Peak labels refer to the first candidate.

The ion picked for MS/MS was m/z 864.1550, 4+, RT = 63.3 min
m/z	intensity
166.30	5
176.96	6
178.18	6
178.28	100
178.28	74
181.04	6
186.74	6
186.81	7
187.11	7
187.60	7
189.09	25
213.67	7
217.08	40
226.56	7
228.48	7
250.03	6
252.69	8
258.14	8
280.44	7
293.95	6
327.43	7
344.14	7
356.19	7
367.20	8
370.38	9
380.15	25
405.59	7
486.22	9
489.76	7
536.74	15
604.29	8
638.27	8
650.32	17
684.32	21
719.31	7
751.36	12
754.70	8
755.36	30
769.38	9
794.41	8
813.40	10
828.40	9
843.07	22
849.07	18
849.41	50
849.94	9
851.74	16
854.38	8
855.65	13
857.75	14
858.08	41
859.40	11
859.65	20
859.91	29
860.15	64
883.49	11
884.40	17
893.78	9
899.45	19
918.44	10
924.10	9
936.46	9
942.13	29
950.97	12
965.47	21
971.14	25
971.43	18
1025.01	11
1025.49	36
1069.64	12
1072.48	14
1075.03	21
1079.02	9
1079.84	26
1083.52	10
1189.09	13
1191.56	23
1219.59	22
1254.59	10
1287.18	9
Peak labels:
mz,ion
367.20,y3 +YGK
684.32,y6 +DTT
755.36,y7 +A
884.40,y8 +E
971.43,y9 +S
486.22,y9 2+
1072.48,y10 +T
536.74,y10 2+
1219.59,y22 2+
813.40,y22 3+
942.13,y26 3+
971.14,y27 3+ +S
1025.49,y28 3+ +Y
1079.84,y29 3+ +Y
217.08,b2 +SE
380.15,b3 +Y
1191.56,b21 2+
828.40,b22 3+ +T
924.10,b25 3+ +SEA
187.11,y2-NH3
189.09,a2
859.65,prec-H2O 4+
859.91,prec-NH3 4+
258.14,internal GTV
344.14,internal DID
860.15,prec-NH3 4+ M+1
Putative IDs:
#1 SEYYSEGTVPLHTLRADIDYATSEADTTYGK [0.90]
PTMs: none | Monoisotopic mass: 3452.5896 Da | Intensity explained: 42% | Backbone bonds with an ion: 11 of 30 | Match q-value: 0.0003 | Organism: Bacillus subtilis | Stretches of unproven order: S1-E2, E6-V9, P10-A21, D26-T28, Y29-K31

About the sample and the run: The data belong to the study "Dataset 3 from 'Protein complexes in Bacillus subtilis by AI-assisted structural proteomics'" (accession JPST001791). The sample derives from Bacillus subtilis subsp. subtilis str. 168. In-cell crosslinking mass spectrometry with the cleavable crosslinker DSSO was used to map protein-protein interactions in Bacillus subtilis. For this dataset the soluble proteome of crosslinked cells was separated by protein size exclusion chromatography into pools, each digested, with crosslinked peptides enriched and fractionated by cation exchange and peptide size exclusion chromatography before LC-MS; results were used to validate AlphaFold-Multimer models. Cells crosslinked in suspension with DSSO, lysed; soluble proteome fractionated by protein SEC into pools; tryptic digestion; crosslinked peptides enriched by SCX and separated by peptide SEC; Orbitrap Fusion Lumos or Q Exactive HF LC-MS/MS. The sample: strain: 168; material: cells, soluble proteome; treatment: in-cell crosslinking with DSSO; extract: crosslinked peptides enriched by cation exchange and size exclusion chromatography. Digestion of the proteins employed trypsin. The spectra were recorded on Orbitrap Fusion Lumos.